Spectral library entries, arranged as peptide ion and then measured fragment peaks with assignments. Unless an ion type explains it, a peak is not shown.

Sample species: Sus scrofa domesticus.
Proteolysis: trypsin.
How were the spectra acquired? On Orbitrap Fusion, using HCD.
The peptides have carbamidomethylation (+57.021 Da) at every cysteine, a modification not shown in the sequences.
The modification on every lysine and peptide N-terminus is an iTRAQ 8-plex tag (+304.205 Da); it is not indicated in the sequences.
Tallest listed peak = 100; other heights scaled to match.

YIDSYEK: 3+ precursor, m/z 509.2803
136.076 [100%] <imm. Y>,
229.118 [8%] <int ID>,
440.277 [16%] <a1>,
451.313 [55%] <y1>,
468.271 [80%] <b1>,
553.355 [5%] <a2>,
562.344 [15%] <y2-H2O>,
580.357 [27%] <y2>,
696.382 [36%] <b3>,
755.422 [5%] <a4>,
765.403 [16%] <b4-H2O>,
783.414 [14%] <b4>
ID confidence: 99%

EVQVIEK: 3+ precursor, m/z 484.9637
228.135 [7%] <int VQ>,
406.255 [6%] <a1>,
434.251 [100%] <b1>,
451.314 [32%] <y1>,
505.325 [10%] <a2>,
533.320 [52%] <b2>,
562.349 [12%] <y2-H2O>,
580.357 [31%] <y2>,
633.384 [8%] <a3>,
661.379 [74%] <b3>,
693.441 [12%] <y3>,
732.453 [5%] <a4>,
760.447 [16%] <b4>,
792.510 [4%] <y4>
ID confidence: 99%

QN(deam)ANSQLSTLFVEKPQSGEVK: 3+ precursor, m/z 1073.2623
305.208 [56%] <intact tag>,
433.267 [65%] <b1>,
451.314 [66%] <y1>,
531.278 [35%] <b2-NH3>,
548.294 [75%] <b2>,
550.383 [26%] <y2>,
619.328 [25%] <b3>,
733.373 [35%] <b4>,
736.448 [14%] <y4>,
820.409 [16%] <b5>,
1048.590 [100%] <y7>,
1061.550 [28%] <b7>,
1085.591 [16%] <b14 2+>,
1231.613 [16%] <b9-H2O>,
1362.717 [14%] <b10>
ID confidence: 98%

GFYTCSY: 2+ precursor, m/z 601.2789
133.043 [24%] <imm. C(cam)>,
136.076 [97%] <imm. Y>,
182.081 [51%] <y1>,
220.075 [8%] <int CS-CO>,
248.070 [7%] <int CS>,
251.103 [8%] <y2-H2O>,
262.086 [5%] <int TC>,
269.113 [23%] <y2>,
362.229 [55%] <b1>,
481.303 [44%] <a2>,
509.298 [100%] <b2>,
644.367 [25%] <a3>,
672.362 [41%] <b3>,
755.399 [18%] <b4-H2O>,
773.409 [9%] <b4>
ID confidence: 99%